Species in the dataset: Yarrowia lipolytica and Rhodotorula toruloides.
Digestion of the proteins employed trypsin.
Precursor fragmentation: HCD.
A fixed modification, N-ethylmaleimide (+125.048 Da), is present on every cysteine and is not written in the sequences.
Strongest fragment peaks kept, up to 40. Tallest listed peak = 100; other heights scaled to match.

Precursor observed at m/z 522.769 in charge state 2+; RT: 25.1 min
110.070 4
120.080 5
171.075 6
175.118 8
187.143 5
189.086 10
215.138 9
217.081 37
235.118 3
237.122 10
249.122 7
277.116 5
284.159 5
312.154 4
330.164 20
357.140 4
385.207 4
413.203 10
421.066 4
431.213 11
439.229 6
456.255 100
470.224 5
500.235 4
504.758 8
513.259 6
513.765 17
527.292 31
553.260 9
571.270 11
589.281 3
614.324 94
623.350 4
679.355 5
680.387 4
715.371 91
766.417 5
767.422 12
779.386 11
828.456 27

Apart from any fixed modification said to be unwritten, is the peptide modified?
No, none to report.

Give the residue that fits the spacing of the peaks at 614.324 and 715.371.
The difference is 101.047, which corresponds to threonine (T), residue mass 101.048.

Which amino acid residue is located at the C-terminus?
R = arginine.

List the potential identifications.
TDLTSAPPSR - very strong, 99%

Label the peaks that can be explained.
175.12  y1
187.14  internal LT-CO
189.09  a2
215.14  internal LT
217.08  b2
312.15  b3-H2O
330.16  b3
413.20  b4-H2O
431.21  b4
439.23  y4-NH3
456.26  y4
500.24  b5-H2O
513.77  precursor-H2O++
527.29  y5
571.27  b6-H2O
589.28  b6
614.32  y6
715.37  y7
828.46  y8

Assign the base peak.
The ion at m/z 456.255 is y4, corresponding to the last 4 residues (PPSR), charge 1+.

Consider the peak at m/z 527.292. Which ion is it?
m/z 527.292 is due to y5, that is, the last 5 residues (APPSR), charge 1+.

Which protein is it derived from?
BY PROTMAP: gi|342320571|gb|EGU12511.1| GDSL Lipase/Acylhydrolase [Rhodotorula glutinis ATCC 204091] (FGENESH: predicted gene_7.33, A0A0K3CGU2, Rhodotorula toruloides), residues 231 to 240; number of other genes with the same peptide: 1.